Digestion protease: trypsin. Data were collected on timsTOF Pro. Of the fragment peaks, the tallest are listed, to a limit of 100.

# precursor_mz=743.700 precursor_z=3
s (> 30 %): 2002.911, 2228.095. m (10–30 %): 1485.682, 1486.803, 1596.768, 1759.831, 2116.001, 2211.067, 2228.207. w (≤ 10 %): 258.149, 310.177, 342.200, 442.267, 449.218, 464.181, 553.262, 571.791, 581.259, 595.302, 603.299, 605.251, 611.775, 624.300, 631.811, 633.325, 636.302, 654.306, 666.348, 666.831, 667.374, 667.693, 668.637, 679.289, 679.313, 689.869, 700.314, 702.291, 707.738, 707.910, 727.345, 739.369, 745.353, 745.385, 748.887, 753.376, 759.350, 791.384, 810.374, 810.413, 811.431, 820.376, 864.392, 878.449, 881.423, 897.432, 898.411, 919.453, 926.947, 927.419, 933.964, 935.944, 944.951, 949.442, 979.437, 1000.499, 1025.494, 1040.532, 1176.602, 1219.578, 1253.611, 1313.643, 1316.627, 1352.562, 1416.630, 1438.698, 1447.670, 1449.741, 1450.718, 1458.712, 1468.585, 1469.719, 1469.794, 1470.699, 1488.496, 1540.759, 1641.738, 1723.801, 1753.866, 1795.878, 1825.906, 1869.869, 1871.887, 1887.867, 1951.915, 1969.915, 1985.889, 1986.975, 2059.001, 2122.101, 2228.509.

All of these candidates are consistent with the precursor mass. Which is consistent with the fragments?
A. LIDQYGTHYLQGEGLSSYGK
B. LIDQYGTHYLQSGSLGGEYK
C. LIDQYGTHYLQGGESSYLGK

Answer: B

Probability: 99%
Matched peaks: 310.177 = y2; 342.200 = b3; 449.218 = y9^2+; 464.181 = internal-DQYG; 553.262 = y5; 633.325 = b5; 666.348 = y6; 666.831 = b11^2+; 753.376 = y7; 791.384 = b7; 810.413 = y8; 897.432 = y9; 935.944 = y17-17^2+; 1025.494 = y10; 1438.698 = y13; 1458.712 = b13-18; 1596.768 = y15; 1759.831 = y16; 1869.869 = y17-18; 1887.867 = y17; 1985.889 = y18-17; 2002.911 = y18; 2116.001 = y19